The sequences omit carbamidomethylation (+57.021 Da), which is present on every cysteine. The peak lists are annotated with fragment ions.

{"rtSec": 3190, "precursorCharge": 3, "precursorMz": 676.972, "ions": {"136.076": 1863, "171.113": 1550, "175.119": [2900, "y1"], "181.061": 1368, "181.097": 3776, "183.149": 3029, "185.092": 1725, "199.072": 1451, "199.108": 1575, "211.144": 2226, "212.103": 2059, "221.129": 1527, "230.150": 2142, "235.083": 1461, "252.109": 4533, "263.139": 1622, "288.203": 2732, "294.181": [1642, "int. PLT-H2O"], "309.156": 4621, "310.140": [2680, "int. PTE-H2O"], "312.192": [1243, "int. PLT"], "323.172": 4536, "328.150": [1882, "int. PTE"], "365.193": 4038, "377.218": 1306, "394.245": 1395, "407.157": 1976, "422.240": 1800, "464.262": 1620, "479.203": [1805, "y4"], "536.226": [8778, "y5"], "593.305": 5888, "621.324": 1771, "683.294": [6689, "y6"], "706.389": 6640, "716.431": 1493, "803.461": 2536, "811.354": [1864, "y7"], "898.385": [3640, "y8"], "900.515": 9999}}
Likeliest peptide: EDPTEPLTTFSQFGSCGR
Confidence in the match: 90%
Modified residues: only the fixed ones | Chemical formula: C86H129N23O32S | Monoisotopic mass: 2027.8895 Da | Matched intensity: 28% | Backbone bonds with an ion: 6 of 17 | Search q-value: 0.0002 | From protein: Factor VII-activating protease (HABP2, A0A5F5PJC3) | Residues: 245-262 | Residues whose order the peaks leave open: E1-F10, S15-G17
Looks chimeric with: NHLVEIPPNLPSSLVELR, charge 3, m/z 676.38; its peaks: b2 at 252.109; y2 at 288.203; b3 at 365.193; b4 at 464.262; b5 at 593.305; b6 at 706.389; y6 at 716.431; y7 at 803.461; y8 at 900.515

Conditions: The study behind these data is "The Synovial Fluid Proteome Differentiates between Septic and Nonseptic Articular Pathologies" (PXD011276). Source organism: Equus caballus. Recorded for this sample: material: synovial fluid; health: osteoarthritis; extract: ProteoMiner low-abundance protein enrichment, on-bead tryptic digest. Protease for the digest: trypsin. The peptides were measured on Q Exactive.